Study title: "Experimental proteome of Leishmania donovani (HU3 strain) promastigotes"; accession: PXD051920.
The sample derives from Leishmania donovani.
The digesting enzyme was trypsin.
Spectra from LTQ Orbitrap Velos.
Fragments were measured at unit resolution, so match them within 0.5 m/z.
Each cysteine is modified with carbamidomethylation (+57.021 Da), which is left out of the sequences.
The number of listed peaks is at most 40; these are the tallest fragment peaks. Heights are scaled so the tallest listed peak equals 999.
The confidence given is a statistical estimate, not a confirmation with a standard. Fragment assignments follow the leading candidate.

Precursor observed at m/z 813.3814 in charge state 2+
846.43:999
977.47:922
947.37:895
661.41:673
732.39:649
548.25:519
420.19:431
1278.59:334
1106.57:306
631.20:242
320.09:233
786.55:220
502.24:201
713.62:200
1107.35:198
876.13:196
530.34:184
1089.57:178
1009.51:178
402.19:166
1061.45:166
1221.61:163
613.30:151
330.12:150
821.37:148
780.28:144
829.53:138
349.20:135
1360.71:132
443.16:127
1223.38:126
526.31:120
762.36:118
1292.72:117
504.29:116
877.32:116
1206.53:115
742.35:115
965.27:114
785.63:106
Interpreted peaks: a3 = 320.09; b3-H2O = 330.12; y3 = 349.20; y4-H2O = 402.19; y4 = 420.19; b5-H2O = 502.24; y5-H2O = 530.34; y5 = 548.25; b6-H2O = 631.20; y6 = 661.41; y13++ = 713.62; y7 = 732.39; b7 = 780.28; y8 = 846.43; b9-H2O = 947.37; b9 = 965.27; y9 = 977.47; b10-NH3 = 1061.45; y10-NH3 = 1089.57; y10 = 1106.57; b11 = 1206.53; y11 = 1221.61; y12 = 1278.59
Best candidate: EAFGDEMNALQATTK, probability 0.99
Molecular formula: C68H108N18O26S; Theoretical neutral mass: 1624.7403 Da; Mass error: +4.9 ppm; Explained intensity: 77%; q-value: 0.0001; From protein: Hypothetical_protein_conserved (CGC20_32510, A0A3S5H7I1); Location: 173-187; Species: Leishmania donovani; Residues whose order the peaks leave open: E1-A2, T13-K15